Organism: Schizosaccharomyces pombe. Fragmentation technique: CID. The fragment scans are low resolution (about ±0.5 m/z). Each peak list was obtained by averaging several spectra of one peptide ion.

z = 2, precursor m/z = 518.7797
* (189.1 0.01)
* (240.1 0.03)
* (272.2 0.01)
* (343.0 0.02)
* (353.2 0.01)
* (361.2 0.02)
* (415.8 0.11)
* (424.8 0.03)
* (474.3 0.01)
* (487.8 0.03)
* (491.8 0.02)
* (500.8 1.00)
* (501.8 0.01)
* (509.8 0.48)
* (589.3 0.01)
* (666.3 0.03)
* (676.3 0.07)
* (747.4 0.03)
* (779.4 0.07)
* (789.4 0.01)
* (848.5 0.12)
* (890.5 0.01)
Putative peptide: STTASDILTK (99%)
Modifications: none
Cleavages seen: 5 of 9
Protein: Putative thiosulfate sulfurtransferase, mitochondrial (SPAC4H3.07c, Q10215)
Taxon: Schizosaccharomyces pombe
Order not shown by the fragments: S1-T2, A4-D6
Labelled peaks:
y4 474.3
y7 747.4
y8 848.5
y8++ 424.8
b2 189.1
b8 789.4
b9 890.5
y8-H2O++ 415.8
precursor-H2O++ 509.8